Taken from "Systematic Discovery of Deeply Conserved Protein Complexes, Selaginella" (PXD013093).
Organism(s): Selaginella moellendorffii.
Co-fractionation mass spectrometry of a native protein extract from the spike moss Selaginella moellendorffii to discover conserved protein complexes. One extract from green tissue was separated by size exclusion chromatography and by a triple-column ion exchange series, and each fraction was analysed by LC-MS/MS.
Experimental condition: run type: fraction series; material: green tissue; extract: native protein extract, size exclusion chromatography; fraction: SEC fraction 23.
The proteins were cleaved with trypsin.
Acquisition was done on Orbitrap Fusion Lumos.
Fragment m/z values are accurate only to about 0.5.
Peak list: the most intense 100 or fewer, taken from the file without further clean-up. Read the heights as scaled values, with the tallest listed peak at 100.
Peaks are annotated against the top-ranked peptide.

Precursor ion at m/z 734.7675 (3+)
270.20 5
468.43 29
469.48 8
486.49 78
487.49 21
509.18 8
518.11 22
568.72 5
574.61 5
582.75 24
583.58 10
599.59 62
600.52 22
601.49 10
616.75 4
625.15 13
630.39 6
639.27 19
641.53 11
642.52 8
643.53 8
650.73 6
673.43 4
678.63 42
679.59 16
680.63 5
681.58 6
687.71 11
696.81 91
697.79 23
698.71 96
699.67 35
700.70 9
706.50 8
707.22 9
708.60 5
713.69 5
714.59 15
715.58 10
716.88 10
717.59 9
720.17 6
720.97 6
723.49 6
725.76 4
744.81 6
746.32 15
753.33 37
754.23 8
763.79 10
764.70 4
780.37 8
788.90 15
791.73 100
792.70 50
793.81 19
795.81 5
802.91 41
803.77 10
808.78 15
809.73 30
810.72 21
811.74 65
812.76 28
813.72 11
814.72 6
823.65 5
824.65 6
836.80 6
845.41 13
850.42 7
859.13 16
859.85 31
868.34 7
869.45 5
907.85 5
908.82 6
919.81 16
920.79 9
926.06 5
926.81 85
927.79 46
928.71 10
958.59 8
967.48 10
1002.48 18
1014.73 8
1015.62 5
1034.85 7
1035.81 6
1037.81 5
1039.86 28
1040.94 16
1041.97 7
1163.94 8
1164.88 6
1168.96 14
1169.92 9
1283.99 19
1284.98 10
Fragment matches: y4+ 486.49, y5+ +I 599.59, y6+ +V 698.71, y7+ +I 811.74, y8+ +D 926.81, y9+ +L 1039.86, y10+ +E 1168.96, y11+ +D 1283.99, y15++ 868.34, y17++ +PT 967.48, b4+ 468.43, b6+ +PL 678.63, b7+ +L 791.73, b8+ +K 919.81, b9+ +D 1034.85, b9++ 518.11, b10+ +E 1163.94, b10++ 582.75, b12++ +LD 696.81, b13++ +I 753.33, b14++ +V 802.91, b16++ +IP 907.85, b18++ +TI 1014.73, y6-NH3+ 681.58, y8-H2O+ 908.82, b12-H2O++ 687.71, b11++ or b17+++ 639.27, b15++ or y15-H2O++ 859.13, y4+ 13C 487.49, y5+ 13C 600.52, b6+ 13C 679.59, y6+ 13C 699.67, b7+ 13C 792.70, y7+ 13C 812.76, b8+ 13C 920.79, y8+ 13C 927.79, b9+ 13C 1035.81, y9+ 13C 1040.94, b10+ 13C 1164.88, y10+ 13C 1169.92, y11+ 13C 1284.98
Ranking:
  [Acetyl]-ARPTPLLKDELDIVIPTIR - 99%
Modified residues: acetylation on the N-terminus
Molecular formula: C100H172N26O29
Theoretical neutral mass: 2201.2784 Da
Error: +1.1 ppm
Intensity explained: 69%
Cleavages seen: 14 of 18
Residues whose order the peaks leave open: A1-R2, P3-T4, P5-L6, T17-I18